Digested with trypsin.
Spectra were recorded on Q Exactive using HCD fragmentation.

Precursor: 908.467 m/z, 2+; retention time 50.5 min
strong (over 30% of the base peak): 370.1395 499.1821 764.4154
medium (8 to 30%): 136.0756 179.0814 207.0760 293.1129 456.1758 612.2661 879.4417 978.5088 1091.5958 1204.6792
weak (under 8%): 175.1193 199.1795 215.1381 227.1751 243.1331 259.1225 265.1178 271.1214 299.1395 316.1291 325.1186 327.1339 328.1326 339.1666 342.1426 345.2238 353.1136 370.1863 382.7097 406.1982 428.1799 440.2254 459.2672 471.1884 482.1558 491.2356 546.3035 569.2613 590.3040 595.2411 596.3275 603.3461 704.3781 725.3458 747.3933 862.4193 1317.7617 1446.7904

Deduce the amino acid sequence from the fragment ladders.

For the precursor at m/z 908.467 in charge state 2+, the neutral mass is 1814.919 Da.

y series, C-terminal residue first, counted from water plus a proton (19.018):
y1 175.1193: +156.1015 = R
y3 345.2238: +170.1045 = maybe A + V, or G + L/I; order not shown
y4 459.2672: +114.0434 = N
y5 596.3275: +137.0603 = H
y7 764.4154: +168.0879 = maybe A + P; order not shown
y8 879.4417: +115.0263 = D
y9 978.5088: +99.0671 = V
y10 1091.5958: +113.0870 = L/I
y11 1204.6792: +113.0834 = L/I
y12 1317.7617: +113.0825 = L/I
What is left from the last y ion to MH+: 498.17 = a gap (residues unknown)

We read the b series from the N-terminus, starting from a proton (1.007):
b1 207.0760: +206.0687 = Y with the terminal +43.01
b2 370.1395: +163.0635 = Y
b3 499.1821: +129.0426 = E
b4 612.2661: +113.0840 = L/I
b5 725.3458: +113.0797 = L/I

Result: (+43.01)-YYELLLVD<gap 168.0879>HN<gap 170.1045>R, incomplete where a mass is shown. Read L as L or I.

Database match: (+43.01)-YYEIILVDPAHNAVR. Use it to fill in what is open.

168.0879 = PA (calculated 168.090)
170.1045 = AV (calculated 170.106)
The whole peptide comes to 1814.932 Da, against 1814.919 measured.

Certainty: 0.85
Assignments: {"Imm-Y": 136.0756, "y1+": 175.1193, "a1+": 179.0814, "int(II-CO)": 199.1795, "b1+": 207.0760, "int(EI-CO)": 215.1381, "int(II)": 227.1751, "int(EI)": 243.1331, "int(YE-CO)": 265.1178, "int(YE)": 293.1129, "a2+": 342.1426, "y3+": 345.2238, "b2+": 370.1395, "y7++": 382.7097, "int(YEI)": 406.1982, "y8++": 440.2254, "y4+": 459.2672, "a3+": 471.1884, "int(PAHNA)": 491.2356, "b3+": 499.1821, "y10++": 546.3035, "int(PAHNAV)": 590.3040, "y5+": 596.3275, "b4+": 612.2661, "b5+": 725.3458, "y7-NH3+": 747.3933, "y7+": 764.4154, "y8-NH3+": 862.4193, "y8+": 879.4417, "y9+": 978.5088, "y10+": 1091.5958, "y11+": 1204.6792, "y12+": 1317.7617}